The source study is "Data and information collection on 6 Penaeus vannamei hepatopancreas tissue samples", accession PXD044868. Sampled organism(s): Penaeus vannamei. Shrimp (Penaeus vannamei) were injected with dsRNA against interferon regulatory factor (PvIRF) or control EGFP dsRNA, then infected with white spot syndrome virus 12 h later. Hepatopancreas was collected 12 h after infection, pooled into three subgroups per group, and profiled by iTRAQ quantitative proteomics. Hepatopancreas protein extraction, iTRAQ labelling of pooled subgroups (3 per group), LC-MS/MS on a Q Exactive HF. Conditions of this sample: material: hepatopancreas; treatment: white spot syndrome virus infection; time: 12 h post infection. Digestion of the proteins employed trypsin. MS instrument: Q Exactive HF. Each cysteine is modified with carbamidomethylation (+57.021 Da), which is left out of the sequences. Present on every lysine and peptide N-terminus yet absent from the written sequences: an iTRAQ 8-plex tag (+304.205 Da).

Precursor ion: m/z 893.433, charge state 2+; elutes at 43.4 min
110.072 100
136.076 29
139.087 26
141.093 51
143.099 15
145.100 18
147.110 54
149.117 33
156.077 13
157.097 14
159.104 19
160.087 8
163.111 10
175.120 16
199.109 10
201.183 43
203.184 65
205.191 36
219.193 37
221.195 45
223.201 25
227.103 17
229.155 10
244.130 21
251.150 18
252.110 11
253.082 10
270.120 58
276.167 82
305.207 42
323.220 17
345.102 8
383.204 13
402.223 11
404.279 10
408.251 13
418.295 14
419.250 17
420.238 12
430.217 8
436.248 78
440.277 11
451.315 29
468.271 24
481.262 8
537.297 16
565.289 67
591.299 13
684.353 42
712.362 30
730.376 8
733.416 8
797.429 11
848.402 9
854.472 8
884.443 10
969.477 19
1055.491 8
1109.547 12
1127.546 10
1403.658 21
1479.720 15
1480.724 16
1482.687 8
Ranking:
#1 YTDLGDGTFELHN | 99%
Modifications: only the fixed ones
Formula: C72[13C]7H116N19[15N]O27
Protein: Lipocalin/cytosolic fatty-acid binding domain-containing protein (C7M84_008704, A0A3R7QN91)
Protein's organism: Penaeus vannamei
Measured neutral mass: 1784.851 Da
Peptide ends: one end was not made by the enzyme
Stretches of unproven order: T2-D3, G7-T8, F9-E10, H12-N13
Interpreted peaks:
ion	m/z
imm. H	110.072
imm. Y	136.076
y2-H2O	252.110
y2	270.120
y3	383.204
a1	440.277
b1	468.271
b3	684.353
b4	797.429
b5	854.472
parent-H2O++	884.443
b6	969.477
b8-H2O	1109.547
b8	1127.546
b10	1403.658